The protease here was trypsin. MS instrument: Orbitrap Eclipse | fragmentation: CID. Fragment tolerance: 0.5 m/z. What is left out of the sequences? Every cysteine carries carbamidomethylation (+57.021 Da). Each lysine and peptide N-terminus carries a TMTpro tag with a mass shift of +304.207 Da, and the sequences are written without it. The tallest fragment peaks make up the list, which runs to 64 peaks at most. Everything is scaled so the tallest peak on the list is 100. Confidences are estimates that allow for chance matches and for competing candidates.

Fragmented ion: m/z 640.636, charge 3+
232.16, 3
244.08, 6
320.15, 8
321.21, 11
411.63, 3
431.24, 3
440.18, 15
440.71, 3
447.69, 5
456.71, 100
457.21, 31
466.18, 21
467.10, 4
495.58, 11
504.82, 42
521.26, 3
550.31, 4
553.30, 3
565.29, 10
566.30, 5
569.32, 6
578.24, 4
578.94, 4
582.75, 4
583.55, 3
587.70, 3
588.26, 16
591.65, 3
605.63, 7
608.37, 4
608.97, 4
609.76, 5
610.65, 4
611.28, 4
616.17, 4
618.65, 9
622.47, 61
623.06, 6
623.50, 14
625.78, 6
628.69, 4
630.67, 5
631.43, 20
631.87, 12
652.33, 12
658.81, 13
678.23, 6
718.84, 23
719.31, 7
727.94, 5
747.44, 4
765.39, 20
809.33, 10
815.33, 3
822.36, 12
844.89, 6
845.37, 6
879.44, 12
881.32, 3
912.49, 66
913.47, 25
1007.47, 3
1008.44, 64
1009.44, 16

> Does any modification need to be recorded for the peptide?
Modifications to report: none.

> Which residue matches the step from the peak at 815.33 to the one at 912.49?
Peak-to-peak difference 97.16; matches proline (P), residue mass 97.05.

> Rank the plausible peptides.
SDEEGGEPYSVYAGR (prob. 0.99)

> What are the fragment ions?
232.16 [y(2)], 466.18 [y(4)], 565.29 [y(5)], 652.33 [y(6)], 815.33 [y(7)], 912.49 [y(8)], 456.71 [y(8)^2], 521.26 [y(9)^2], 578.24 [y(11)^2], 765.39 [b(4)], 822.36 [b(5)], 879.44 [b(6)], 440.18 [b(6)^2], 1008.44 [b(7)], 504.82 [b(7)^2], 553.30 [b(8)^2], 727.94 [b(11)^2], 809.33 [b(12)^2], 844.89 [b(13)^2], 625.78 [b(9)-H2O^2], 718.84 [b(11)-H2O^2], 608.37 [a(3)], 467.10 [y(4) 13C], 913.47 [y(8) 13C], 1009.44 [b(7) 13C]

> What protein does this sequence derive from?
Zinc metalloproteinase / aureolysin (KY5_6977c, A0A291QKM1), residues 653 to 667.

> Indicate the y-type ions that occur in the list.
y2, y4, y5, y6, y7, y8, y9 and y11.

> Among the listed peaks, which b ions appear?
b4, b5, b6, b7, b8, b11, b12 and b13.

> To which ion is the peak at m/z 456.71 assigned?
The ion observed at m/z 456.71 is y(8)^2. It represents the last 8 residues (PYSVYAGR), charge 2+.